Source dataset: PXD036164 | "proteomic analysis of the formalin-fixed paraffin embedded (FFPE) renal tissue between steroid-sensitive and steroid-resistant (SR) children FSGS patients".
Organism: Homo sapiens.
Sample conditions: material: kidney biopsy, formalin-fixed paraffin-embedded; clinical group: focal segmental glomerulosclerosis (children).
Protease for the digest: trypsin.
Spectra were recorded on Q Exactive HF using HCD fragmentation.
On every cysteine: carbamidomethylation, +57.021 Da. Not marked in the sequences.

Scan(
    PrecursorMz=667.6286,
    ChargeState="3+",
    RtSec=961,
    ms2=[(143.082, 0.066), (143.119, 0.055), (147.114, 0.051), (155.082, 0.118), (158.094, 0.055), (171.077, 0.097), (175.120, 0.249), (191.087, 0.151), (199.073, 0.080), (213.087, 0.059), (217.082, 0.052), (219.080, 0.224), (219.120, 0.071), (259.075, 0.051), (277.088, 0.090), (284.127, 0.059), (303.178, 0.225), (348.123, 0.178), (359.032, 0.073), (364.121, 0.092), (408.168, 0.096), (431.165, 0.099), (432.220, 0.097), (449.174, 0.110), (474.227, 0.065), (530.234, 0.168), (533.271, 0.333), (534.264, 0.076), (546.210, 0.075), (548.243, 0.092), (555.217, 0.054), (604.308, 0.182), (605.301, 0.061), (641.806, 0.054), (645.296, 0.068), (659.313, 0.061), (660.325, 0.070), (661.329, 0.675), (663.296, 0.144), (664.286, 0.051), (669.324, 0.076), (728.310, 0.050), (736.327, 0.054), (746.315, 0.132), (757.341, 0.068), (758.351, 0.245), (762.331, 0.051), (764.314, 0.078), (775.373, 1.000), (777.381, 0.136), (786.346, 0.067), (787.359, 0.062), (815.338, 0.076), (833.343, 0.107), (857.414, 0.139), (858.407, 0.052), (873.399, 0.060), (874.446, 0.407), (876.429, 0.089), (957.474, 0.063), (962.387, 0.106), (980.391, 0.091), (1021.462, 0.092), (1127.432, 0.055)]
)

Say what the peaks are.
175.120,y1
303.178,y2
432.220,y3
533.271,y4
604.308,y5
661.329,y6
775.373,y7
874.446,y8
1021.462,y9
219.080,b2
348.123,b3
449.174,b4
548.243,b5
764.314,b7
980.391,b9
1127.432,b10
158.094,y1-NH3
758.351,y7-NH3
857.414,y8-NH3
957.474,y9-CH4SO
155.082,b2-CH4SO
284.127,b3-CH4SO
431.165,b4-H2O
530.234,b5-H2O
746.315,b7-H2O
833.343,b8-H2O
962.387,b9-H2O
191.087,a2
199.073,internal-DT-H2O
217.082,internal-DT
259.075,internal-EM[Oxidation]-H2O
277.088,internal-EM[Oxidation]
364.121,internal-SEM[Oxidation]

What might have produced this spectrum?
{"M[Oxidation]AETVDTSEM[Oxidation]VNGATEQR": "99%"}

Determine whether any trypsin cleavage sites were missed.
No.